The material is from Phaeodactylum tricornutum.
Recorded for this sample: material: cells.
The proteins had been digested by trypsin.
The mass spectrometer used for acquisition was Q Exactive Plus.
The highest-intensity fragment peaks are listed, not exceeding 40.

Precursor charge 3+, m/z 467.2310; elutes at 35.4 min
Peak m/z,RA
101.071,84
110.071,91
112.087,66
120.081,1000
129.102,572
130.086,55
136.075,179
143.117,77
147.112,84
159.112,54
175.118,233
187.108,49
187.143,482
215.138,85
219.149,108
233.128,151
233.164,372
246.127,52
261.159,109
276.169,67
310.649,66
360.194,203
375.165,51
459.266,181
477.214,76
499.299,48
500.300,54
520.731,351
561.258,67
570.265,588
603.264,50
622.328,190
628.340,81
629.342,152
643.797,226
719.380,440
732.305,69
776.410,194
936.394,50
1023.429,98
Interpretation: LFVSGFEEC[Carbamidomethyl]RR
Confidence: 99%
Chemical formula: C61H94N18O18S
Error: -0.2 ppm
Protein: PI3K/PI4K catalytic domain-containing protein (PTTT1_LOCUS29275, A0A8J9X4P0)
Neutral mass: 1398.671 Da
Order not fixed by the main ion series: G5-E7, C9-R10
Fragment annotation: imm F = 120.081, y9++ = 570.265, a2 = 233.164, y8++ = 520.731, y1 = 175.118, y10++ = 643.797, b2 = 261.159, y8-NH3 = 1023.429, y7++ = 477.214, y5-NH3 = 732.305, y9-H2O++ = 561.258, imm R-NH3 = 112.087, y4++ = 310.649, internal-VS-CO = 159.112, y3++ = 246.127, y4-NH3 = 603.264, y7-NH3 = 936.394, internal-VS = 187.108